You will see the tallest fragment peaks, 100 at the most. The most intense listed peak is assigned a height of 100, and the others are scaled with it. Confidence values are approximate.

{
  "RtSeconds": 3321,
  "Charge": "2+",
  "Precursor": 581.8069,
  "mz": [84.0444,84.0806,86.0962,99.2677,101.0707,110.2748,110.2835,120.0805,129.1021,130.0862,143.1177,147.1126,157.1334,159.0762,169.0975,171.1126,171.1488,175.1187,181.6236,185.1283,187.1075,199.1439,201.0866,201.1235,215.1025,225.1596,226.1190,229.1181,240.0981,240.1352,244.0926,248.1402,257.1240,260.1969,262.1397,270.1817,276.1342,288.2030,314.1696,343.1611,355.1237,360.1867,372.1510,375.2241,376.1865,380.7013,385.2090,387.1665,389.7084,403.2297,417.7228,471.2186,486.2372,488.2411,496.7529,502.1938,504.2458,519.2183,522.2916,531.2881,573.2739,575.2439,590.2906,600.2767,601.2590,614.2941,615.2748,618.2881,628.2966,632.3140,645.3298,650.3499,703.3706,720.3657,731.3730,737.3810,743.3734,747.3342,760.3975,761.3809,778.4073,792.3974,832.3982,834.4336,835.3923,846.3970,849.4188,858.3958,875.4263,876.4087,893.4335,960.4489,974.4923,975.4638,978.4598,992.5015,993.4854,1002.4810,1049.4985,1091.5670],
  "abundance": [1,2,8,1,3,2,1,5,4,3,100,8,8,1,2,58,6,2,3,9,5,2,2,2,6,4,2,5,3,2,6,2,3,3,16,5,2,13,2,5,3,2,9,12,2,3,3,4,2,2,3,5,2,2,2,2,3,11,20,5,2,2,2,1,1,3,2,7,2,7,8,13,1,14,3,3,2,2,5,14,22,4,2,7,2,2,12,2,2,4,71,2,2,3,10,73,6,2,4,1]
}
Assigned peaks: 84.0444 is Q-NH3 immonium | 84.0806 is K-NH3 immonium | 86.0962 is L/I immonium | 101.0707 is Q immonium | 120.0805 is F immonium | 129.1021 is y1-H2O+ | 130.0862 is y1-NH3+ | 143.1177 is a2+ | 147.1126 is y1+ | 171.1126 is b2+ | 171.1488 is internal-VV-CO | 187.1075 is internal-VD-CO | 199.1439 is internal-VV | 201.1235 is internal-LD-CO | 215.1025 is internal-VD | 229.1181 is internal-LD | 244.0926 is internal-DQ | 248.1402 is internal-QF-CO | 257.1240 is internal-QQ | 262.1397 is y2+ | 270.1817 is b3+ | 276.1342 is internal-QF | 314.1696 is internal-VVD | 343.1611 is internal-VDQ | 372.1510 is internal-DQQ | 375.2241 is y3+ | 376.1865 is internal-FLD | 380.7013 is y6-H2O++ | 385.2090 is b4+ | 389.7084 is y6++ | 471.2186 is internal-VDQQ | 488.2411 is y8-NH3++ | 496.7529 is y8++ | 504.2458 is internal-QFLD | 519.2183 is internal-DQQF | 522.2916 is y4+ | 650.3499 is y5+ | 760.3975 is y6-H2O+ | 761.3809 is y6-NH3+ | 778.4073 is y6+ | 875.4263 is y7-H2O+ | 876.4087 is y7-NH3+ | 893.4335 is y7+ | 974.4923 is y8-H2O+ | 992.5015 is y8+ | 1091.5670 is y9+
First choice: AVVDQQFLDK, probability 99%
Modified residues: none
Chemical formula: C52H83N13O17
Precursor mass error: -3.2 ppm
Matched intensity: 73%
Measured neutral mass: 1161.599 Da
Residues whose order the peaks leave open: none

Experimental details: Sample from Arabidopsis thaliana. The sample: genotype: DCS1 overexpression (YFP tag); treatment: immunoprecipitation bait DCS1 (YFP tag). For digestion, trypsin was used. These are HCD spectra acquired on Orbitrap Fusion.